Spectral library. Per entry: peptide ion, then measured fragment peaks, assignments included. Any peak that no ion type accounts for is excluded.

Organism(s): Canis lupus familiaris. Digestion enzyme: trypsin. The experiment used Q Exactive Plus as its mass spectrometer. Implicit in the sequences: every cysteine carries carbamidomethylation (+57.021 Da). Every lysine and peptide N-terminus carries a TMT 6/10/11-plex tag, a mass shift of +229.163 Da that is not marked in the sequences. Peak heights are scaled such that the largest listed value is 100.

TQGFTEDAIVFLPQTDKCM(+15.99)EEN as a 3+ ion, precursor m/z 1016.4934
mz:102.055 int:5 = immonium E;
mz:120.081 int:40 = immonium F;
mz:133.061 int:4 = y1;
mz:213.087 int:4 = int(TE-H2O);
mz:219.149 int:7 = int(VF-CO);
mz:226.118 int:17 = int(PQ);
mz:230.170 int:30 = tag ion;
mz:231.097 int:4 = int(TE);
mz:245.076 int:8 = y2-NH3;
mz:247.144 int:7 = int(VF);
mz:327.165 int:4 = int(PQT);
mz:331.217 int:5 = b1;
mz:346.124 int:26 = int(TED);
mz:417.160 int:5 = int(TEDA);
mz:459.276 int:10 = b2;
mz:516.296 int:8 = b3;
mz:646.340 int:6 = b4-NH3;
mz:663.366 int:35 = b4;
mz:716.829 int:7 = y10-CH4SO^2+;
mz:740.322 int:5 = y10-NH3^2+;
mz:748.830 int:17 = y10^2+;
mz:764.412 int:17 = b5;
mz:799.450 int:7 = int(PQTDK);
mz:893.459 int:8 = b6;
mz:991.471 int:7 = y6-CH4SO;
mz:1008.482 int:48 = b7;
mz:1055.471 int:5 = y6;
mz:1079.520 int:100 = b8;
mz:1106.495 int:4 = y7-CH4SO;
mz:1192.604 int:44 = b9;
mz:1207.547 int:7 = y8-CH4SO;
mz:1271.536 int:5 = y8;
mz:1291.669 int:22 = b10;
mz:1432.657 int:34 = y10-CH4SO;
mz:1438.744 int:12 = b11;
mz:1479.627 int:10 = y10-NH3;
mz:1496.653 int:31 = y10;
mz:1551.828 int:7 = b12
ID confidence: very high, 99%